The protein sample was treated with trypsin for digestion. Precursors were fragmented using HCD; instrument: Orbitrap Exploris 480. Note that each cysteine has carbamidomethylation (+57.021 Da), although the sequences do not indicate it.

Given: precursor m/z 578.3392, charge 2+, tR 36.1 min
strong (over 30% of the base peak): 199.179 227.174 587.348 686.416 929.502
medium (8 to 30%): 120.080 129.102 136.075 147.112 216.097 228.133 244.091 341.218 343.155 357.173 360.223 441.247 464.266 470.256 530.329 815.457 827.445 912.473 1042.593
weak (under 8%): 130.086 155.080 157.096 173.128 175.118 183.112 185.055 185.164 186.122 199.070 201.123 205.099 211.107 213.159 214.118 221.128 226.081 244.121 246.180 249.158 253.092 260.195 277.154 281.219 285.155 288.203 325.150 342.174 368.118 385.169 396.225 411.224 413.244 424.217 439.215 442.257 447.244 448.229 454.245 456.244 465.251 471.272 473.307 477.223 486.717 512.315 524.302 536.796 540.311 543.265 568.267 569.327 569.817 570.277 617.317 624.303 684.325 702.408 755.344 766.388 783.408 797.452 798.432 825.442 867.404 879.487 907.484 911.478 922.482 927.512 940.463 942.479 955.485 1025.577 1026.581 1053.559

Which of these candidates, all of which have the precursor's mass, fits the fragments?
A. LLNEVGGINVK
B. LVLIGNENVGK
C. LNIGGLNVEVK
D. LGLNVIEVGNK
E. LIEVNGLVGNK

Best fit: A

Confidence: 0.99
Marked peaks: 147.112 y1, 246.180 y2, 360.223 y3, 473.307 y4, 530.329 y5, 587.348 y6, 686.416 y7, 815.457 y8, 929.502 y9, 465.251 y9(2+), 1042.593 y10, 227.174 b2, 341.218 b3, 470.256 b4, 569.327 b5, 129.102 y1-H2O, 130.086 y1-NH3, 797.452 y8-H2O, 798.432 y8-NH3, 912.473 y9-NH3, 199.179 a2, 157.096 int VG, 186.122 int NV-CO, 214.118 int NV, 216.097 int NE-CO, 226.081 int NE-H2O, 228.133 int LN, 244.091 int NE, 285.155 int GIN, 342.174 int GGIN, 357.173 int LNE, 456.244 int LNEV